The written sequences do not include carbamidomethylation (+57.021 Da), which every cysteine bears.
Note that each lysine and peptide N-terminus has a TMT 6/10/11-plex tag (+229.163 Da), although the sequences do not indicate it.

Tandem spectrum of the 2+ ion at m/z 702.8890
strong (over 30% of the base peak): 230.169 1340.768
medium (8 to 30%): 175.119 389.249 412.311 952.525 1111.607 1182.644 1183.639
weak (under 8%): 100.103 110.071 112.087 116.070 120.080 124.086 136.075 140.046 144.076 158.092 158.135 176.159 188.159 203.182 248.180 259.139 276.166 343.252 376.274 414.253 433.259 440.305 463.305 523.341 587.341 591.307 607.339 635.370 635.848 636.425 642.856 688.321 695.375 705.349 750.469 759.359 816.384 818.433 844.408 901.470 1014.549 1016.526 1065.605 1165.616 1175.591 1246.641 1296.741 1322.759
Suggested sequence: PIM(+15.99)LNSDLTR
Conf.: 98%
Molecular formula: C57[13C]4H106N15[15N]O19S | Precursor mass error: -0.8 ppm | Matched intensity: 43% | Bond coverage: 7 of 9 | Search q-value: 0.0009 | Source protein: Large ribosomal subunit protein uL4 C-terminal domain-containing protein (NEMVEDRAFT_v1g237610, A7SZ61) | Species: Nematostella vectensis | Precursor neutral mass: 1403.763 Da | Order not fixed by the main ion series: P1-I2, S6-D7
Peak identities:
  112.087 imm R-NH3
  158.092 y1-NH3
  175.119 y1
  230.169 whole tag
  259.139 y2-NH3
  276.166 y2
  389.249 y3
  412.311 a2
  440.305 b2
  523.341 b3-CH4SO
  587.341 b3
  591.307 y5
  636.425 b4-CH4SO
  688.321 y6-NH3
  705.349 y6
  750.469 b5-CH4SO
  818.433 y7
  901.470 y8-CH4SO
  952.525 b7-CH4SO
  1014.549 y9-CH4SO
  1016.526 b7
  1065.605 b8-CH4SO
  1111.607 b8-H2O

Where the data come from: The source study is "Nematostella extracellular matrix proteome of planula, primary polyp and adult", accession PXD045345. Organism of origin: Nematostella vectensis. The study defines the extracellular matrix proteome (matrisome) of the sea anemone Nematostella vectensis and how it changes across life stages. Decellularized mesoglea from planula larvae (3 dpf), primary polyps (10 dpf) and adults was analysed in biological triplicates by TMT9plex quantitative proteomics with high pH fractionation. Experimental condition: material: decellularized mesoglea (extracellular matrix). Enzyme: trypsin. Instrument | Q Exactive.